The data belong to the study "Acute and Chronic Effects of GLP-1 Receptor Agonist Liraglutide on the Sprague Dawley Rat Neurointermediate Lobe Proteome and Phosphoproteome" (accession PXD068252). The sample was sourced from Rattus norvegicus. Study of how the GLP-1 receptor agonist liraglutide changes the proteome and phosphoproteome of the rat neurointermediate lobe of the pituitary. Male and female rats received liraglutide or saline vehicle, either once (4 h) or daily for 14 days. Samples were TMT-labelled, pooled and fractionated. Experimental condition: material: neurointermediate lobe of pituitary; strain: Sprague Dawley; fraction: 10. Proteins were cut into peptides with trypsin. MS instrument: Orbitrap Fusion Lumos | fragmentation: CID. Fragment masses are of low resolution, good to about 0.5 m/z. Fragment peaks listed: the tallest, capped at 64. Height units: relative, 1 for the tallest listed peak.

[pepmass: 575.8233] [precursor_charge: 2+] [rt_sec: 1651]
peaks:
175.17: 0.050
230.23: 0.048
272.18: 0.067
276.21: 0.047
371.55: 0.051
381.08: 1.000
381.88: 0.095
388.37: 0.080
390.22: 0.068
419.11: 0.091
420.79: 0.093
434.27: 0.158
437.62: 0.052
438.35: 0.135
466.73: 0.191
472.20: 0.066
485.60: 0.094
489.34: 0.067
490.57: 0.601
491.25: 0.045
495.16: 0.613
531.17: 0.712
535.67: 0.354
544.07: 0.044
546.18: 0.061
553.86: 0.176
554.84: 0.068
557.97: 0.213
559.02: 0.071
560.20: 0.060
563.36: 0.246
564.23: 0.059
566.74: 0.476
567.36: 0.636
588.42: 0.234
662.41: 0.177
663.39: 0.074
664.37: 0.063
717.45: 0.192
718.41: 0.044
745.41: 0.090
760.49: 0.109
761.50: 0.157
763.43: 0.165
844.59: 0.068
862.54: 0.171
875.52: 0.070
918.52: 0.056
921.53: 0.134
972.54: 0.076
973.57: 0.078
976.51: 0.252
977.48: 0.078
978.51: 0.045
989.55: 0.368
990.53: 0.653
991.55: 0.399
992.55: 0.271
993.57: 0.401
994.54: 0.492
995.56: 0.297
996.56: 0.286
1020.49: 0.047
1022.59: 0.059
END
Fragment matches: y1 at 175.17; y3 at 388.37; y4 at 489.34; y5 at 588.42; y6 at 717.45; b1 at 434.27; b2 at 563.36; b3 at 662.41; b4 at 763.43; b5 at 862.54; b6 at 976.51; y2-NH3 at 272.18; y4-NH3 at 472.20; b4-H2O at 745.41; b5-H2O at 844.59; precursor-H2O(2+) at 566.74; b2 M+1 at 564.23; b3 M+1 at 663.39; y6 M+1 at 718.41; b6 M+1 at 977.48
Possible identities:
  (+304.21)-EEVTVNR: 99%
Mods: a TMTpro tag on the N-terminus
Formula: C42[13C]7H84N12[15N]2O17
Calculated monoisotopic mass: 1149.6314 Da
Share of listed intensity explained: 23%
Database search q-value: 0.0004
Observed mass: 1149.632 Da